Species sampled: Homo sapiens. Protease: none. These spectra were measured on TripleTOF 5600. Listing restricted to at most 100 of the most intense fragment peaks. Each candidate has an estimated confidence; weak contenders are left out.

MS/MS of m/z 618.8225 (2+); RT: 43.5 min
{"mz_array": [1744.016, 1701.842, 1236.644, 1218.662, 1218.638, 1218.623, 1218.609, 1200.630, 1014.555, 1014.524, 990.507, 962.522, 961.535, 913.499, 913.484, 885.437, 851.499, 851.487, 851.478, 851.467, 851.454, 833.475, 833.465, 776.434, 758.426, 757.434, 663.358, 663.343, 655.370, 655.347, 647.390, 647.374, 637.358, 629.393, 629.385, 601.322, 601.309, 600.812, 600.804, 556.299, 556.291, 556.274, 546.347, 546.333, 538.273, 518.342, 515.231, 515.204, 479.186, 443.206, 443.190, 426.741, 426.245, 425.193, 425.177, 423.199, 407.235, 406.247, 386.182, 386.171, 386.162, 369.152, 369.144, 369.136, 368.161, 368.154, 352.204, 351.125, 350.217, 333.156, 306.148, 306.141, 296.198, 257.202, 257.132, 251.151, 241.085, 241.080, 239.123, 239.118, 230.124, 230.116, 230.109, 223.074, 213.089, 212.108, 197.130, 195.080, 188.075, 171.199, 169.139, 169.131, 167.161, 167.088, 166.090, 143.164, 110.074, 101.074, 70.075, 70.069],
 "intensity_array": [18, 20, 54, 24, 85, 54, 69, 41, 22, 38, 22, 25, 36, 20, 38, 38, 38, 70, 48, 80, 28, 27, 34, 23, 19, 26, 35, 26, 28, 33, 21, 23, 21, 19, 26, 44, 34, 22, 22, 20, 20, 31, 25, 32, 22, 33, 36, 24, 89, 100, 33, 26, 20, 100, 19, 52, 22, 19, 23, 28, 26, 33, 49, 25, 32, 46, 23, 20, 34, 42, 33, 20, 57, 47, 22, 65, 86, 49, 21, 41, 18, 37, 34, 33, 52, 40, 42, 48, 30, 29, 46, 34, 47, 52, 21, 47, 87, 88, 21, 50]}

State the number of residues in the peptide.
The peptide has 10 residues.

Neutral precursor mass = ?
That works out to 1235.630 Da: (m/z − 1.00728) × 2.

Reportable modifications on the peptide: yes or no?
No, none to report.

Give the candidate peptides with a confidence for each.
- QEQPVVLHTW (99%)

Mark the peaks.
  110.074 H immonium
  230.116 a2
  241.080 b2-17
  296.198 int PVV
  306.148 y2
  368.154 b3-18
  369.144 b3-17
  386.171 b3
  425.193 y3-18
  426.245 y7(2+)
  443.206 y3
  538.273 y4-18
  546.347 int PVVLH
  556.291 y4
  637.358 y5-18
  647.390 int PVVLHT
  655.347 y5
  663.343 b6-18
  776.434 b7-18
  833.465 y7-18
  851.478 y7
  913.484 b8-18
  961.535 y8-18
  962.522 y8-17
  1014.524 b9-18
  1236.644 precursor

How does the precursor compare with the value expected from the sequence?
The deviation from the calculated m/z of 618.8222 is +0.5 ppm.

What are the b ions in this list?
b3.

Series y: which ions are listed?
y2, y3, y4, y5 and y7.